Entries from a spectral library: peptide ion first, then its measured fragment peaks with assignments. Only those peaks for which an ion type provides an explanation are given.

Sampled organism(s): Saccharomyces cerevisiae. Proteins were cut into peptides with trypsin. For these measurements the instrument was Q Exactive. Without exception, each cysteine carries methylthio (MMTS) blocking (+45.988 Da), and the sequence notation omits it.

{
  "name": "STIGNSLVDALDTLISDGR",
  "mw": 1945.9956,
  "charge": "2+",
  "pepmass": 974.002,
  "peakList": [[232.139,56,"y2"],[434.196,20,"y4"],[547.274,20,"y5"],[761.410,24,"y7"],[876.425,25,"y8"],[989.516,56,"y9"],[1060.564,54,"y10"],[1175.591,100,"y11"],[1274.649,82,"y12"],[1387.725,22,"y13"],[1474.771,24,"y14"]]
}
Estimated confidence: 0.99

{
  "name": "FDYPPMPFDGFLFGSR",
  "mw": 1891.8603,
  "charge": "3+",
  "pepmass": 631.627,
  "peakList": [[136.075,92,"immonium Y"],[158.092,11,"y1-NH3"],[175.118,37,"y1"],[195.114,13,"PP internal"],[235.107,13,"a2"],[245.127,13,"y2-NH3"],[261.123,15,"YP internal"],[263.101,12,"b2"],[319.173,41,"y3"],[326.153,21,"PPM internal"],[360.155,49,"PFD internal"],[466.241,91,"y4"],[579.321,71,"y5"],[723.314,13,"a6"],[751.304,14,"b6"],[783.412,94,"y7"],[898.439,100,"y8"],[1045.508,48,"y9"],[1142.549,70,"y10"],[1370.635,13,"y12"]]
}
Estimated confidence: 0.99

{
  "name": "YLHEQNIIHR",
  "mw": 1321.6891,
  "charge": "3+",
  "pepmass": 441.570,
  "peakList": [[101.071,10,"immonium Q"],[102.055,7,"immonium E"],[110.071,56,"immonium H"],[136.075,100,"immonium Y"],[175.118,24,"y1"],[249.160,7,"a2"],[312.176,14,"y2"],[425.260,21,"y3"],[523.779,3,"y8++"],[780.445,4,"y6"],[785.350,12,"b6"]]
}
Estimated confidence: 0.99

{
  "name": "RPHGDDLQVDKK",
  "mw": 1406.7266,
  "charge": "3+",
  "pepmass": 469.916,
  "peakList": [[101.071,24,"immonium Q"],[110.071,22,"immonium H"],[129.102,100,"y1-H2O"],[130.086,22,"y1-NH3"],[147.112,38,"y1"],[187.107,7,"b3-H2O++"],[196.114,8,"b3++"],[242.148,5,"LQ internal"],[244.128,19,"DK internal"],[254.160,78,"b2"],[257.196,5,"y2-H2O"],[275.207,57,"y2"],[300.670,5,"y5-NH3++"],[339.650,65,"b6++"],[390.233,20,"y3"],[396.191,6,"b7++"],[425.140,10,"HGDD internal"],[460.227,6,"b8++"],[464.238,5,"precursor-NH3+++"],[489.303,34,"y4"],[563.266,18,"b5"],[599.348,8,"y5-H2O"],[600.336,9,"y5-NH3"],[617.359,22,"y5"],[678.293,88,"b6"],[791.378,37,"b7"],[1017.510,7,"y9"]]
}
Estimated confidence: 0.99

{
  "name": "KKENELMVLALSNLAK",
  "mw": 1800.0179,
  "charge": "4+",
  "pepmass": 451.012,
  "peakList": [[129.102,69,"b2++"],[130.086,31,"y1-NH3"],[147.112,37,"y1"],[201.123,35,"y2-NH3"],[202.081,31,"SN internal"],[315.166,38,"b5++"],[331.234,21,"y3"],[532.308,100,"y5"],[645.389,55,"y6"],[716.429,72,"y7"],[742.407,22,"b6"],[873.446,61,"b7"],[972.515,21,"b8"]]
}
Estimated confidence: 0.99